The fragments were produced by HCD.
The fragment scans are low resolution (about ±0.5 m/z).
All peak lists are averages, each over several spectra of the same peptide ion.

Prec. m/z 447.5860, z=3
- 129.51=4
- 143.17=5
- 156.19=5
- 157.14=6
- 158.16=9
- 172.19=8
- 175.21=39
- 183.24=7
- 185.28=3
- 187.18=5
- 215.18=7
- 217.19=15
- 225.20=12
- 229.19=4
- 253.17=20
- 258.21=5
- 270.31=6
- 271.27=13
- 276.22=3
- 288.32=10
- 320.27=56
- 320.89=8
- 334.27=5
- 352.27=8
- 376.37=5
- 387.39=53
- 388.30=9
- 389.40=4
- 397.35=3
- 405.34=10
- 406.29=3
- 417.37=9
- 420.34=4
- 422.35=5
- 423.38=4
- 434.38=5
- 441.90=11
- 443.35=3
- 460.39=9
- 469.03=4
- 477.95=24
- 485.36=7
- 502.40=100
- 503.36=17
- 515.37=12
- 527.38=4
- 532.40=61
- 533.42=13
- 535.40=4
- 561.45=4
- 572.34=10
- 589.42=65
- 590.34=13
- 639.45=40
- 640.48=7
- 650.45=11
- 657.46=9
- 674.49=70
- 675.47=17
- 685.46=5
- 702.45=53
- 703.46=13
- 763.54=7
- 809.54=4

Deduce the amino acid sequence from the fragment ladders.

Since the precursor at m/z 447.5860 has charge 3+, its neutral mass is 1339.736 Da.

y ladder (C-terminus first), start = water + proton (19.018):
y1 175.21: +156.19 = R
y2 288.32: +113.11 = L/I
y3 387.39: +99.07 = V
y4 502.40: +115.01 = D
y5 639.45: +137.05 = H
y7 809.54: +170.09 = a gap consistent with A + V, or G + L/I
MH+ - last y ion: 531.20 = an unassigned stretch

b ions, from the N-terminus, starting at a proton (1.007):
b(n) 417.37: +416.36 = an unassigned stretch
b(n) 532.40: +115.03 = D
b(n) 589.42: +57.02 = G
b(n) 702.45: +113.03 = L/I

Together the steps give {416.36}DGLHDVLR, with each open stretch written as its mass. Read L as L or I.

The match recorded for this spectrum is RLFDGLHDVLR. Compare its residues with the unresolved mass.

416.36 = RLF (calculated 416.254)
Whole peptide: calculated 1339.736 Da, measured 1339.736.

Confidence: firm
Labelled peaks: 158.16 y1-NH3; 175.21 y1; 253.17 b2-NH3; 271.27 y2-NH3; 288.32 y2; 320.27 y5^2+; 387.39 y3; 388.30 y3 M+1; 405.34 y7^2+; 417.37 b3; 420.34 b7^2+; 441.90 precursor-H2O^3+; 477.95 b8^2+; 485.36 y4-NH3; 502.40 y4; 503.36 y4 M+1; 515.37 b4-NH3; 532.40 b4; 533.42 b4 M+1; 572.34 b5-NH3; 589.42 b5; 590.34 b5 M+1; 639.45 y5; 640.48 y5 M+1; 685.46 b6-NH3; 702.45 b6; 703.46 b6 M+1; 809.54 y7